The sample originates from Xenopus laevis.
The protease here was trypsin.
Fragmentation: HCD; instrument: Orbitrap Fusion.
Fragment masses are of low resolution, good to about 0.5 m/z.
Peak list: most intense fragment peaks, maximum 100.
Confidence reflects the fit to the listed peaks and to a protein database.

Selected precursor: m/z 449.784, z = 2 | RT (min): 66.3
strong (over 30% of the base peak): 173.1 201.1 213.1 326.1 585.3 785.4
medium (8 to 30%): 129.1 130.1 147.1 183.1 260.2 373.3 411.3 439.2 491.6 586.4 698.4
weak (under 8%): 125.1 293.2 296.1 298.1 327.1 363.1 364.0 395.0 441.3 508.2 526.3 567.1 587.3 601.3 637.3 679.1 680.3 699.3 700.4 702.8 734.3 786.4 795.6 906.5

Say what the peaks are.
y_1 147.1
y_2 260.2
y_3 373.3
y_5 585.3
y_5(2+) 293.2
y_6 698.4
y_7 785.4
b_2 201.1
b_4 411.3
b_5 526.3
y_1-H2O 129.1
b_2-H2O 183.1
b_3-H2O 296.1
b_5-H2O 508.2
a_2 173.1
y_5 isotope 586.4
y_6 isotope 699.3
y_7 isotope 786.4

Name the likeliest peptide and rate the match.
  LSIPDIIK (0.99)

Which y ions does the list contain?
y1, y2, y3, y5, y6 and y7.

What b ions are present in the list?
b2, b4 and b5.